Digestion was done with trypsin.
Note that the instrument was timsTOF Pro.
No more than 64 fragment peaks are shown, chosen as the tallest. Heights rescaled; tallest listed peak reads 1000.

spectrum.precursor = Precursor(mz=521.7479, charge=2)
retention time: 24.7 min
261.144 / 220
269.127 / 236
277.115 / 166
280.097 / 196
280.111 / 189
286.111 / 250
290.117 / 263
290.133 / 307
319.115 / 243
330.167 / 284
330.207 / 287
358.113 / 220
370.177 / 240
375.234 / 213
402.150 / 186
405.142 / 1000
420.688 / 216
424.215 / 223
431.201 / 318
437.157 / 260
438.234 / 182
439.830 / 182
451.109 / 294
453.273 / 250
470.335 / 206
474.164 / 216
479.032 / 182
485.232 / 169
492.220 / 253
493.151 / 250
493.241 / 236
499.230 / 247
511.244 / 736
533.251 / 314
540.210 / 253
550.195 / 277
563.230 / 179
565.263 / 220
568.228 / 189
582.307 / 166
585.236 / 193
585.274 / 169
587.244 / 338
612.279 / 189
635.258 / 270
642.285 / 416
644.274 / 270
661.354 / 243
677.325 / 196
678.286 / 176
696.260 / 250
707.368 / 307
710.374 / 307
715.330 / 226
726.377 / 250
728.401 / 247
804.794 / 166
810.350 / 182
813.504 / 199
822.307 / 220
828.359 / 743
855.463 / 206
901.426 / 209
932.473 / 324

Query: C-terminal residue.
K (lysine).

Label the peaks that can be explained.
424.215 [y_3 +YNK], 511.244 [y_4 +S], 642.285 [y_5 +M], 828.359 [y_7 +DA], 330.167 [b_3 +TLD], 493.241 [y_4-H2O], 810.350 [y_7-H2O]

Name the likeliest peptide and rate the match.
1. TLDAMSYNK | 99%

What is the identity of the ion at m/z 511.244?
m/z 511.244 is labelled y_4, which refers to the last 4 residues (SYNK), charge 1+.

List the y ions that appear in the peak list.
y3, y4, y5 and y7.

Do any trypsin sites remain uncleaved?
No missed sites.

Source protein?
Beta-hexosaminidase (HEXA, B5X4C8, Salmo salar), residues 199 to 207; it is shared, with other genes numbering 2.